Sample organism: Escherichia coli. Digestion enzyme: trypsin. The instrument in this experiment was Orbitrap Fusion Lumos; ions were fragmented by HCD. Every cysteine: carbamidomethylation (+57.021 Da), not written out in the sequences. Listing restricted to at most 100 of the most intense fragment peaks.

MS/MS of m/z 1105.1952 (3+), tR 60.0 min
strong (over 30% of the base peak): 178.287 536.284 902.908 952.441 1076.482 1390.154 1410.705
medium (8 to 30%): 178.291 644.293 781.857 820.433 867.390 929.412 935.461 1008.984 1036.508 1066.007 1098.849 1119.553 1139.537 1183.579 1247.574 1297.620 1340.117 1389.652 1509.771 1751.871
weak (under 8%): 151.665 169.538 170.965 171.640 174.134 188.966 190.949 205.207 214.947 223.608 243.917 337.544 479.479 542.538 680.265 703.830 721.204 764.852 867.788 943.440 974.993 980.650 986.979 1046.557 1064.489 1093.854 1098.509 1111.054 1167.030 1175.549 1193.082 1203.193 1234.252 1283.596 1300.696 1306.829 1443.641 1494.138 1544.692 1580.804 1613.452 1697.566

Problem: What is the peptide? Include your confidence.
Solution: FETERHEFPNFQGNAVINFTDANVPYTR
Certainty: 0.99

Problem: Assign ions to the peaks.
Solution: 536.284 y4; 644.293 b10++; 781.857 b12++; 820.433 y7; 867.390 b14++; 902.908 b15++; 929.412 b7; 935.461 y8; 943.440 b16-H2O++; 952.441 b16++; 1008.984 b17++; 1036.508 y9; 1066.007 b18++; 1076.482 b8; 1119.553 y20++; 1139.537 b19++; 1183.579 y10; 1193.082 y21++; 1247.574 b21++; 1297.620 y11; 1340.117 b23++; 1389.652 b24++; 1390.154 b24++ 13C; 1410.705 y12; 1509.771 y13; 1544.692 b12-H2O; 1580.804 y14; 1751.871 y16

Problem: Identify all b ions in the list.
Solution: b7, b8, b10, b12, b14, b15, b16, b17, b18, b19, b21, b23 and b24.

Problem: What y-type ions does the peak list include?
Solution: y4, y7, y8, y9, y10, y11, y12, y13, y14, y16, y20 and y21.